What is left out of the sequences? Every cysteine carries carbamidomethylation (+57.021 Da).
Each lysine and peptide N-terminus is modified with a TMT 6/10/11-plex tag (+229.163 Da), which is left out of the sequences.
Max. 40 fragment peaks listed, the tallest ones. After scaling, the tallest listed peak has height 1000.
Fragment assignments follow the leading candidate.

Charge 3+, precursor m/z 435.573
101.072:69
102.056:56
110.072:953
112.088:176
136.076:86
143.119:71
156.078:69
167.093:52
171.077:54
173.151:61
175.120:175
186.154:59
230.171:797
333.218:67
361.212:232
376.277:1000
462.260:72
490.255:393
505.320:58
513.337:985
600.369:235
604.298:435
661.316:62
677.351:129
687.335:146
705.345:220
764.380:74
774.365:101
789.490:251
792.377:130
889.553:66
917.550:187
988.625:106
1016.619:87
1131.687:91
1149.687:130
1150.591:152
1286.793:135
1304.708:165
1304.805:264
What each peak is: 102.056 is immonium E; 110.072 is immonium H; 230.171 is cleaved tag; 333.218 is a1; 361.212 is b1; 376.277 is y1; 462.260 is a2; 490.255 is b2; 513.337 is y2; 600.369 is y3; 604.298 is b3; 677.351 is a4; 687.335 is b4-H2O; 705.345 is b4; 764.380 is a5; 774.365 is b5-H2O; 792.377 is b5; 1304.708 is p
ID: MENTSHK [99%]
Elemental formula: C49[13C]8H95N13[15N]2O17S | Calculated monoisotopic mass: 1303.6960 Da | Share of listed intensity explained: 72% | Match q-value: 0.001 | Protein match: Response regulator, OmpR-family (ompR, Q0KBM3) | Position in protein: 1-7 | Protein's organism: Cupriavidus necator | Neutral mass: 1303.697 Da | Residues whose order the peaks leave open: none

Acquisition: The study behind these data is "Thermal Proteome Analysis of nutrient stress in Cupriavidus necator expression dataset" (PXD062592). Organism: Cupriavidus necator H16. The sample: strain: H16; material: cells. Protease used: trypsin. Note that the instrument was Q Exactive. Fragments with a clear isotope pattern were recalculated as singly charged ions.